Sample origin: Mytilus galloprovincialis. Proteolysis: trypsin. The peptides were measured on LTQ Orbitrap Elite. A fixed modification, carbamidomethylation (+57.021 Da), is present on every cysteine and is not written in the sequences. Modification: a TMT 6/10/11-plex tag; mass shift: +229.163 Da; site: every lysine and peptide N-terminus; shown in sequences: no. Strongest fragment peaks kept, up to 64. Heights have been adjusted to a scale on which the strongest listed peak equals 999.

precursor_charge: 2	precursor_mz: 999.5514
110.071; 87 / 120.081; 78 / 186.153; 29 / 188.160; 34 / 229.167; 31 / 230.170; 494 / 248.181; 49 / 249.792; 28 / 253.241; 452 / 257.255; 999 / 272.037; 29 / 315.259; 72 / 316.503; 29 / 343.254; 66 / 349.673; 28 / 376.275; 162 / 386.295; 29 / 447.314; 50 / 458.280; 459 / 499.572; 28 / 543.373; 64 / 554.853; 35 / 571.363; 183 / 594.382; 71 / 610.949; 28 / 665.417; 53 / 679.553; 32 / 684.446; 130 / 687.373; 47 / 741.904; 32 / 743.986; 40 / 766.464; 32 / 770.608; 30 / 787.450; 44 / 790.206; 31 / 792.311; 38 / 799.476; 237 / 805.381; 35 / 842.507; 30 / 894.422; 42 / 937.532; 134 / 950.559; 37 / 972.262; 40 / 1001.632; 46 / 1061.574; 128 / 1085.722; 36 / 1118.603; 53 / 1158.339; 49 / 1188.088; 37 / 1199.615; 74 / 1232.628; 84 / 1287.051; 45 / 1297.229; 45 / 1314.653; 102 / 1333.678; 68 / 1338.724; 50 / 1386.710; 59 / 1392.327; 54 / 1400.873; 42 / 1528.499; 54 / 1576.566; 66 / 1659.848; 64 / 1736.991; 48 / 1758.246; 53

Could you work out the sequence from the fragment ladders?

Precursor m/z 999.5514 at 2+ works out to 1997.088 Da neutral mass.

y ions: C-terminus first, starting mass water plus a proton (19.018):
y1 376.275: +357.257 = K(+229.16)
y2 447.314: +71.039 = A
y3 594.382: +147.068 = F
y4 665.417: +71.035 = A
y5 766.464: +101.047 = T
y7 937.532: +171.068 = tentatively G + N, order unknown
y9 1199.615: +262.083 = tentatively D + F, or M + M, order unknown
y10 1314.653: +115.038 = D
From the end of the y ladder to the whole peptide (MH+): 683.44 = a gap, not read here

From a start of one proton (1.007), the b ions read from the N-terminal end:
b1 343.254: +342.247 = L/I with the terminal +229.16
b2 458.280: +115.026 = D
b3 571.363: +113.083 = L/I
b4 684.446: +113.083 = L/I
b5 799.476: +115.030 = D
b7 1061.574: +262.098 = tentatively D + F, or M + M, order unknown
b8 1118.603: +57.029 = G
b9 1232.628: +114.025 = N
b10 1333.678: +101.050 = T

Together the steps give LDLLD<gap 262.098>GNTAFAK, with each open stretch written as its mass. L = Leu or Ile.

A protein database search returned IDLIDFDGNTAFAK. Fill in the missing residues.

FD accounts for the 262.098 gap (calc. 262.095).
Whole peptide: calculated 1997.088 Da, measured 1997.088.

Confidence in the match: 99%
Assigned peaks: 120.08 Imm-F, 230.17 intact tag, 315.26 a1, 343.25 b1, 376.28 y1, 447.31 y2, 458.28 b2, 543.37 a3, 571.36 b3, 594.38 y3, 665.42 y4, 684.45 b4, 766.46 y5, 799.48 b5, 937.53 y7, 1061.57 b7, 1118.60 b8, 1199.62 y9, 1232.63 b9, 1314.65 y10, 1333.68 b10, 1386.71 b11-H2O